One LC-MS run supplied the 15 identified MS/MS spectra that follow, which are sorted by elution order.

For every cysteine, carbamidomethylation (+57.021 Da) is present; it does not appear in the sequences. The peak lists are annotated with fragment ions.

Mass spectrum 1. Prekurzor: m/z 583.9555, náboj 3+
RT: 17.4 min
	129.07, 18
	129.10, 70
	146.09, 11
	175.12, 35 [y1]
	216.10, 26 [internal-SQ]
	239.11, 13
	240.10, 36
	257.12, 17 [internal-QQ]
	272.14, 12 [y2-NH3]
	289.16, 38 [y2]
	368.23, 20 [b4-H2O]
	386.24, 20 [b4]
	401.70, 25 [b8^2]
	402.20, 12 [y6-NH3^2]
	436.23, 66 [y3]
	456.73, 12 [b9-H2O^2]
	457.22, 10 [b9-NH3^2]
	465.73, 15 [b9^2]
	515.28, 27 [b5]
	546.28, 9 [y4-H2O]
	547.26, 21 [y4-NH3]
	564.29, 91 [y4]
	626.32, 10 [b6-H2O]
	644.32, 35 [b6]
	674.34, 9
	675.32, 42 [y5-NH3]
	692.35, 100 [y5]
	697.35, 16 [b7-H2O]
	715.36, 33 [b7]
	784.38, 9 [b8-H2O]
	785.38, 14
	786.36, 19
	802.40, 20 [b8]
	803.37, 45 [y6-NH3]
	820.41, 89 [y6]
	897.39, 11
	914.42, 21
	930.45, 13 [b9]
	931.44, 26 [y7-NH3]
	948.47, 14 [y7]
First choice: GSKLEEASQQQQFNR
Conf.: 99%
Mods: none | Calculated monoisotopic mass: 1748.8442 Da | Intensity explained: 81% | Observed mass: 1748.845 Da | Residues the ladder does not order: G1-L4

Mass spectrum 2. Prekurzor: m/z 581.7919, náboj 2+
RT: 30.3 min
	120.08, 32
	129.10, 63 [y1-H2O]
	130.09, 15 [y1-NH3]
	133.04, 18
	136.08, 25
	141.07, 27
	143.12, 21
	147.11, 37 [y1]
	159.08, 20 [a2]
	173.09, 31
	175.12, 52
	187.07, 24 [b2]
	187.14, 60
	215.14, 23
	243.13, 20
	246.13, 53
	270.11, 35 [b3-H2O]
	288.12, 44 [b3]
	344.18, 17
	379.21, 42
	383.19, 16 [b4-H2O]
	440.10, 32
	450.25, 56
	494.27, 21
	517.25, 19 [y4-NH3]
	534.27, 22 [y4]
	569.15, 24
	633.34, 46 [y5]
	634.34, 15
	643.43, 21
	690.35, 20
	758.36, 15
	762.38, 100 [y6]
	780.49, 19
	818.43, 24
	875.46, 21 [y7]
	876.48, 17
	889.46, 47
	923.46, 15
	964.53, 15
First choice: ADTIEVQQMK
Conf.: 99%
Mods: none | Calculated monoisotopic mass: 1161.5700 Da | Intensity explained: 38% | Observed mass: 1161.569 Da | Residues the ladder does not order: A1-D2, Q7-M9

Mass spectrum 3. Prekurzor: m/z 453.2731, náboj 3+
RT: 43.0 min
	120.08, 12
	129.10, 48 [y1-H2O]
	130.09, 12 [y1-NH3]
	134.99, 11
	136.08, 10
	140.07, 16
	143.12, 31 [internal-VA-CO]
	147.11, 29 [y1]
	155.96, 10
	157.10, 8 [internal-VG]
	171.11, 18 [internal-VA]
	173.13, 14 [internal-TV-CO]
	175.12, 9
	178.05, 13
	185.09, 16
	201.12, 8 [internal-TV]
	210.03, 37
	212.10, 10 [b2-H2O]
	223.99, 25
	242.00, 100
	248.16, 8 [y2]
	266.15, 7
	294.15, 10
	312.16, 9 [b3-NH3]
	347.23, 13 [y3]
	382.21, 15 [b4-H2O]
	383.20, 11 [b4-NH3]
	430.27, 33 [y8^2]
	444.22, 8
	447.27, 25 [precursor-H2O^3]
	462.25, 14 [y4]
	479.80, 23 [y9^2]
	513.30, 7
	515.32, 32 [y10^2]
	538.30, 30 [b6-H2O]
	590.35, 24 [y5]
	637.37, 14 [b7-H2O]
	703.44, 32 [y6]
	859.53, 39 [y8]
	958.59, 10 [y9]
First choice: QTVAVGVIKDVTK
Conf.: 99%
Mods: none | Calculated monoisotopic mass: 1356.7977 Da | Intensity explained: 64% | Observed mass: 1356.797 Da | Residues the ladder does not order: Q1-V3, G6-V7

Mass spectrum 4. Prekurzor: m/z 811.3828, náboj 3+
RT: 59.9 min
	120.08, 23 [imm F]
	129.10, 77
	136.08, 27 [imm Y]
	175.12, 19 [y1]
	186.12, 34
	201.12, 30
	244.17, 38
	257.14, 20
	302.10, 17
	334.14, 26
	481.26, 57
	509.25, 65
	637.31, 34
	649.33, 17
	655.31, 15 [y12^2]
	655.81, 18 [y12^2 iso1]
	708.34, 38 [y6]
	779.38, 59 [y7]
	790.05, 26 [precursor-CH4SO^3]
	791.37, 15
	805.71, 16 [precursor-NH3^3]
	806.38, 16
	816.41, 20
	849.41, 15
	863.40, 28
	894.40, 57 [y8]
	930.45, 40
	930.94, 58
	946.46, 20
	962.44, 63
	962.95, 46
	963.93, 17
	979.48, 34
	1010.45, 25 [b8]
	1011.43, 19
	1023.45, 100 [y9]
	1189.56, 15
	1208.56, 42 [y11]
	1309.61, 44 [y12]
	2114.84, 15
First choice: [-17.0265]-QM[+15.9949]FHPEQLITGKEDAANNYAR
Conf.: 90%
Mods: cyclisation to pyroglutamate on the N-terminus and oxidation on M2 | Calculated monoisotopic mass: 2431.1227 Da | Intensity explained: 38% | Observed mass: 2431.127 Da | Residues the ladder does not order: Q1-L8, G11-K12, A16-A20

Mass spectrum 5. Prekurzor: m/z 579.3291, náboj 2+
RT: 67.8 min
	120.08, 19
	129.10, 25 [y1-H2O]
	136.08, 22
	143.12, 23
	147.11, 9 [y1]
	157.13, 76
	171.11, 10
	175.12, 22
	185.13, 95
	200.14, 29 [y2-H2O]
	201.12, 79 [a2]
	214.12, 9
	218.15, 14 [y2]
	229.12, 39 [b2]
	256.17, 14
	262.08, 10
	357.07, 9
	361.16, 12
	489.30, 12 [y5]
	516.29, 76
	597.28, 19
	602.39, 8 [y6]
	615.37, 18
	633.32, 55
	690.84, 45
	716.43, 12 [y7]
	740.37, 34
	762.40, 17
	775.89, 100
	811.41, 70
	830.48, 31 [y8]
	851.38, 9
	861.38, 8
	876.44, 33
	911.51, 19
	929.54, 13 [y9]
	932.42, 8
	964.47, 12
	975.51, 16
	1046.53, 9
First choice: DLVNNLGTIAK
Conf.: 99%
Mods: none | Calculated monoisotopic mass: 1156.6452 Da | Intensity explained: 24% | Observed mass: 1156.644 Da | Residues the ladder does not order: D1-L2, G7-I9

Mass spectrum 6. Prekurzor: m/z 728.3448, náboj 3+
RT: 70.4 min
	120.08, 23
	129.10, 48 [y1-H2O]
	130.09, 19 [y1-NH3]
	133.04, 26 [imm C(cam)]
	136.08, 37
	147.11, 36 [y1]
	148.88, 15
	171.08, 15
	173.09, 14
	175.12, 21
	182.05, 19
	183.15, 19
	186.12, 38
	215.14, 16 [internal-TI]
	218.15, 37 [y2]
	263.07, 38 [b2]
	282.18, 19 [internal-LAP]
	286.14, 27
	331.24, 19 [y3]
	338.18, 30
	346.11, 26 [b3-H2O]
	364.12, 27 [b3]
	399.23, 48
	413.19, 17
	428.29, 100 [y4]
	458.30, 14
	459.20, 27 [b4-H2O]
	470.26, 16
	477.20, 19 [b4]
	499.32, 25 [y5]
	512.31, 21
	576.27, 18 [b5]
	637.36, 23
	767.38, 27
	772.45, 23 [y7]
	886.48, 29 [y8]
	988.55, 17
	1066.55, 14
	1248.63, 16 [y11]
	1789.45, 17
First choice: DM[+15.9949]TIVSNASCTTNCLAPIAK
Conf.: 99%
Mods: oxidation on M2 | Calculated monoisotopic mass: 2182.0068 Da | Intensity explained: 55% | From protein: Glyceraldehyde-3-phosphate dehydrogenase (GAPDH, A0A4Y5WRP7) | Protein positions: 93-112 | Observed mass: 2182.013 Da | Residues the ladder does not order: D1-M2, S6-S9, C10-T12, C14-L15

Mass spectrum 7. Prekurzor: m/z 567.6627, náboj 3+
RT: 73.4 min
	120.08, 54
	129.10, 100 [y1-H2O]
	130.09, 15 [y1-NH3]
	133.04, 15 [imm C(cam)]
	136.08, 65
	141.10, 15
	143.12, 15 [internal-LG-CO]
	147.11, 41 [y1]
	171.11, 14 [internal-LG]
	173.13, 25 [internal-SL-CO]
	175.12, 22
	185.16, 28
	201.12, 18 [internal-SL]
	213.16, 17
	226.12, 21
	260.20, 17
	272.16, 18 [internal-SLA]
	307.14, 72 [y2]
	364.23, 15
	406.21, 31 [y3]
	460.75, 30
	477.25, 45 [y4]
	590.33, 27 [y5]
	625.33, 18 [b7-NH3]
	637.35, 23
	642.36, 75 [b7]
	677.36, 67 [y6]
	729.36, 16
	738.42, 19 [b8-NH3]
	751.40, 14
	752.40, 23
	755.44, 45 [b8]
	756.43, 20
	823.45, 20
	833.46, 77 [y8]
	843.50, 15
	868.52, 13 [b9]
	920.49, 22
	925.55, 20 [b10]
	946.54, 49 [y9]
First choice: SKLGANAILGVSLAVCK
Conf.: 98%
Mods: only the fixed ones | Calculated monoisotopic mass: 1699.9655 Da | Intensity explained: 65% | Observed mass: 1699.966 Da | Residues the ladder does not order: S1-A7

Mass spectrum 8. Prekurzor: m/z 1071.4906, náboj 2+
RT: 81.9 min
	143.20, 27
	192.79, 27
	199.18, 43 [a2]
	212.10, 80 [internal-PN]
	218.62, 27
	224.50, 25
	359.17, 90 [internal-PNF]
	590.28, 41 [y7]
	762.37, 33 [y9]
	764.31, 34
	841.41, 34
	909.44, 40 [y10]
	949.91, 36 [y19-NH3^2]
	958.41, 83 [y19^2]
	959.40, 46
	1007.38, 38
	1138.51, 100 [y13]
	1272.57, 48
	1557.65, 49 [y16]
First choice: IIPNFMCQGGDFTAGNGTGGK
Conf.: 90%
Mods: only the fixed ones | Calculated monoisotopic mass: 2140.9670 Da | Intensity explained: 66% | Observed mass: 2140.967 Da | Residues the ladder does not order: P3-F5, M6-Q8, G9-D11, T13-A14, G15-K21

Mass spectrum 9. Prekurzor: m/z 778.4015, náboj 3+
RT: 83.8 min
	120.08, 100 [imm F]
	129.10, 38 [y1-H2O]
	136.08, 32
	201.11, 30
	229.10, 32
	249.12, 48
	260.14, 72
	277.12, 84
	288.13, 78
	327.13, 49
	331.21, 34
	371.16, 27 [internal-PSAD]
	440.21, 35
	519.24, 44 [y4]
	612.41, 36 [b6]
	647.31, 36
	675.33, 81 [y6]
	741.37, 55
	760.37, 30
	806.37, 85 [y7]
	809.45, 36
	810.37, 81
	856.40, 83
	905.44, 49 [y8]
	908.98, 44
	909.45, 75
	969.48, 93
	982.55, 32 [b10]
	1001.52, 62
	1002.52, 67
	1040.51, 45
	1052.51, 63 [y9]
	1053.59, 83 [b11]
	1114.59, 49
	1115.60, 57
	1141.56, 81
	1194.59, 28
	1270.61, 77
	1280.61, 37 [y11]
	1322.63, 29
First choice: KVIISAPSADAPMFVMGVNEEK
Conf.: 90%
Mods: none | Calculated monoisotopic mass: 2332.1807 Da | Intensity explained: 31% | From protein: Glyceraldehyde-3-phosphate dehydrogenase (GAPDH, A0A4Y5WRP7) | Protein positions: 68-89 | Observed mass: 2332.183 Da | Residues the ladder does not order: K1-A6, P7-D10, P12-M13, G17-V18, N19-K22

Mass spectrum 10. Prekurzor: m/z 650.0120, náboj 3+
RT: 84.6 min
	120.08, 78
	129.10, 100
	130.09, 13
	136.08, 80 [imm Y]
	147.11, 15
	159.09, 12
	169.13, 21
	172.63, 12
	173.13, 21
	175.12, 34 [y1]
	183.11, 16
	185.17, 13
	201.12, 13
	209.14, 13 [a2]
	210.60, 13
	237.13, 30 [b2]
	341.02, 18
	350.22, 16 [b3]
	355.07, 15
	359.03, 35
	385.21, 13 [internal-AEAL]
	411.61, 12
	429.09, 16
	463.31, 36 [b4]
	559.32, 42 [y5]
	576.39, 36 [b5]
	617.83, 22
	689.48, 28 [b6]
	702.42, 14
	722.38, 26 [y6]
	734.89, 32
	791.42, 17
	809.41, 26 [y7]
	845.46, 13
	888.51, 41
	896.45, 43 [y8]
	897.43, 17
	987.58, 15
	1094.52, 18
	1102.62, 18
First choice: HVLIILTDM[+15.9949]SSYAEALR
Conf.: 99%
Mods: oxidation on M9 | Calculated monoisotopic mass: 1947.0135 Da | Intensity explained: 40% | Observed mass: 1947.014 Da | Residues the ladder does not order: H1-V2, T7-M9, A13-L16

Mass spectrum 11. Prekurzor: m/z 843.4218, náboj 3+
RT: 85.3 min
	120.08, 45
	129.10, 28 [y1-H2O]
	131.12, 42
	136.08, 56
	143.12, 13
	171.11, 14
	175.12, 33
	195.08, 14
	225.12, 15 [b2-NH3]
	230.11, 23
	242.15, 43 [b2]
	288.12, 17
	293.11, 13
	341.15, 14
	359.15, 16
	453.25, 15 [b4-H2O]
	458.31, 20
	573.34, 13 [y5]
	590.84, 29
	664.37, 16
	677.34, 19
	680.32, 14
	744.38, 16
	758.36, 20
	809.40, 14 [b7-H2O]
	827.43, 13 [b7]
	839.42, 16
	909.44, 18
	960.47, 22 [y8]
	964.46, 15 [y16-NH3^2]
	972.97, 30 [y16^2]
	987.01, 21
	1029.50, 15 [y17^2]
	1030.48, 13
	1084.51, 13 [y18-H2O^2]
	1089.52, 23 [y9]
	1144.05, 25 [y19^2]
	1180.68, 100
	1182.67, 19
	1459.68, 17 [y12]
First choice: LQTQIQDLEEQLEEEEAARQK
Conf.: 90%
Mods: none | Calculated monoisotopic mass: 2527.2402 Da | Intensity explained: 33% | Observed mass: 2527.244 Da | Residues the ladder does not order: L1-Q2, T3-Q4, Q6-D7, L8-E9, E10-L12, A17-K21

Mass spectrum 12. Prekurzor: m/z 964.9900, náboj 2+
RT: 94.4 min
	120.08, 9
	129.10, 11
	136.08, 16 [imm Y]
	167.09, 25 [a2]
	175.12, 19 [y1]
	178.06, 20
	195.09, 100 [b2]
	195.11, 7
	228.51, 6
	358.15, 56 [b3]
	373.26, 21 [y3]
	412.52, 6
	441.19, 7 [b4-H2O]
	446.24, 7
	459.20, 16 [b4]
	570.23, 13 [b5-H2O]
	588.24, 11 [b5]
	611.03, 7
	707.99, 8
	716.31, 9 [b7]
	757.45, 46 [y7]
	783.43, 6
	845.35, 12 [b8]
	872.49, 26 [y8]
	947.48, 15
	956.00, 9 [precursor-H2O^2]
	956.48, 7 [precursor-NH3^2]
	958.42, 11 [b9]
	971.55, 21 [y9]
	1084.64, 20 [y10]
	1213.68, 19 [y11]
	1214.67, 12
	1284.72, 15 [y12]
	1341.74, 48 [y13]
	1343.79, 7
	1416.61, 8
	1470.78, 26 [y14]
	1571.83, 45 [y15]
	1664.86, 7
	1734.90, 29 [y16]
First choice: GHYTEGAELVDGVLDVVR
Conf.: 99%
Mods: none | Calculated monoisotopic mass: 1927.9640 Da | Intensity explained: 82% | Observed mass: 1927.965 Da | Residues the ladder does not order: G1-H2, G12-D15

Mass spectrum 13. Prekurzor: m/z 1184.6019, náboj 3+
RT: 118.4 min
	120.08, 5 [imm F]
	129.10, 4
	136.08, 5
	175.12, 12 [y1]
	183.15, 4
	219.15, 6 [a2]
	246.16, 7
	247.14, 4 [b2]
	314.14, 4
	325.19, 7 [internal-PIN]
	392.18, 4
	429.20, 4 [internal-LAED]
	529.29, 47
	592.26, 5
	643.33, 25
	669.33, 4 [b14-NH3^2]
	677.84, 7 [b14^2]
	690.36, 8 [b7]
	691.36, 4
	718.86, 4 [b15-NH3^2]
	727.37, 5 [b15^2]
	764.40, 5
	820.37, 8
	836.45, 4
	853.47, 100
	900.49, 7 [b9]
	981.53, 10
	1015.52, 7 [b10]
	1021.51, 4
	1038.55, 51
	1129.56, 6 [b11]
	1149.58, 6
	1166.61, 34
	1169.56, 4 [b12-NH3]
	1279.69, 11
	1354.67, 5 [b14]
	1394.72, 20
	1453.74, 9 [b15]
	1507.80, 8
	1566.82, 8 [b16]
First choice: VFNGSGKPIDNGPAVLAEDFLDIQGQPINPWSR
Conf.: 90%
Mods: none | Calculated monoisotopic mass: 3550.7845 Da | Intensity explained: 23% | Observed mass: 3550.784 Da | Residues the ladder does not order: V1-F2, N3-K7, P8-I9, G12-A14, A17-S32

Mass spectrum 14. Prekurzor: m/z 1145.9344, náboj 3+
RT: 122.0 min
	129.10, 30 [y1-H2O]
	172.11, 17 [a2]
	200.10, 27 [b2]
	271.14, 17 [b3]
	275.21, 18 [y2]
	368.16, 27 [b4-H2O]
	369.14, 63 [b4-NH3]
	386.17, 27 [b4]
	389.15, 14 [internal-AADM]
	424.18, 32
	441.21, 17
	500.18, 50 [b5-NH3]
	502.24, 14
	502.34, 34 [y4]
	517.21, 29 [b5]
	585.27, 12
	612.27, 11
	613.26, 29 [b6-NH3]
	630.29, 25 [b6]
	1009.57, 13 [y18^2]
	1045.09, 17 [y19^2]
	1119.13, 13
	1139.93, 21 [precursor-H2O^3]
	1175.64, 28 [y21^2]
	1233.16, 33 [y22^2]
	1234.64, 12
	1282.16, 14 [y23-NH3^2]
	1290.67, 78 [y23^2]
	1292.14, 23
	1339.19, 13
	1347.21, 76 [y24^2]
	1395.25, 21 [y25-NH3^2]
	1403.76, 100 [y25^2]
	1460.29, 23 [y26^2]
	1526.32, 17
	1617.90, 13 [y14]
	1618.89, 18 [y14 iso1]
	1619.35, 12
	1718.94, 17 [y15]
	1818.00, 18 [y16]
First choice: QAADMILLDDNFASIVTGVEEGRLIFDNLKK
Conf.: 99%
Mods: none | Calculated monoisotopic mass: 3434.7756 Da | Intensity explained: 84% | Observed mass: 3434.781 Da | Residues the ladder does not order: Q1-A2, N11-F12, S14-I15, G18-D27, N28-L29

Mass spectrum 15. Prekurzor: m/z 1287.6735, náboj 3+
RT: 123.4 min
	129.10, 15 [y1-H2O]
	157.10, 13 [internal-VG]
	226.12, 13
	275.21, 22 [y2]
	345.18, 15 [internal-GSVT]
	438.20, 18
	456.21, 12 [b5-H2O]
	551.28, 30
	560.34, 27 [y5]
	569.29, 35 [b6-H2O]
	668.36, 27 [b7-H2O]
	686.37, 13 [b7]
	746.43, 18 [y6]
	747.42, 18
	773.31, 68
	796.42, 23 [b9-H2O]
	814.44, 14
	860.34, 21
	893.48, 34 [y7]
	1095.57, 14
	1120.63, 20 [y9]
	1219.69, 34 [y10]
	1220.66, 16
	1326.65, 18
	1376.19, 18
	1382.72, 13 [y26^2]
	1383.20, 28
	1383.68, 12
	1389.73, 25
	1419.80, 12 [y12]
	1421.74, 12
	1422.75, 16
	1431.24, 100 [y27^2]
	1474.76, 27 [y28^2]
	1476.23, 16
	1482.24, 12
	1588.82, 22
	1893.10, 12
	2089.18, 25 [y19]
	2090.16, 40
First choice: EGSVTLVGAVSPPGGDFSDPVTSATLSIVQVFWGLDKK
Conf.: 90%
Mods: none | Calculated monoisotopic mass: 3859.9884 Da | Intensity explained: 52% | Observed mass: 3859.999 Da | Residues the ladder does not order: E1-V7, G8-V10, P13-D19, P20-L26, S27-I28, Q30-V31, G34-D36

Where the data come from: The digest was prepared with trypsin. Measurements were performed with Q Exactive HF as the instrument.